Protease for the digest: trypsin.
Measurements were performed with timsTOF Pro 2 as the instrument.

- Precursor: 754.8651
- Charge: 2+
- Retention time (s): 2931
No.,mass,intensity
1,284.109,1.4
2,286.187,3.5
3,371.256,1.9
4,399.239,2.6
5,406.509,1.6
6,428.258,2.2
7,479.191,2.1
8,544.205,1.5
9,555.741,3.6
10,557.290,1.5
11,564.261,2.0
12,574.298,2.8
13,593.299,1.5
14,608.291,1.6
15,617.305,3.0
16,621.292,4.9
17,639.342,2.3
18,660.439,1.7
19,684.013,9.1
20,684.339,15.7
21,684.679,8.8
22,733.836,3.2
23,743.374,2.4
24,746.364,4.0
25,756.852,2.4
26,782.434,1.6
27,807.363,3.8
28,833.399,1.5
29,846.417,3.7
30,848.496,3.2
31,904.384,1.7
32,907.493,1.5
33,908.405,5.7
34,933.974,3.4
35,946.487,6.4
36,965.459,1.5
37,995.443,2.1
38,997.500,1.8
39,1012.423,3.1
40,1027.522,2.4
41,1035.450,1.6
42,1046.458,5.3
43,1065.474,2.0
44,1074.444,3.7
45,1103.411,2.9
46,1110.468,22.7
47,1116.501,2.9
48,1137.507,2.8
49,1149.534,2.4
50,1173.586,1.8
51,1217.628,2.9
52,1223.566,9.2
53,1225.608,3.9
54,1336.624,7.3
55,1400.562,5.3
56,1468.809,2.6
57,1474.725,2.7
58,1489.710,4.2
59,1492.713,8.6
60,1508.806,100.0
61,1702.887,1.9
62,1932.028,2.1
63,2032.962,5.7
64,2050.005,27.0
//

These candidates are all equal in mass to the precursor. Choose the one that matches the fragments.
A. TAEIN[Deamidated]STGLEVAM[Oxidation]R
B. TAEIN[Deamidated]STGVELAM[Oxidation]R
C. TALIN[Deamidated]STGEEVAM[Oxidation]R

Answer: C
Matches (b and y ions) = 2 for A, 1 for B and 8 for C.

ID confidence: 0.99
Annotated peaks:
1110.468 y10
1223.566 y11
1336.624 y12
908.405 y8
621.292 y5
746.364 p-NH3^2
807.363 y7
555.741 y10^2
428.258 y4-CH4SO
995.443 y9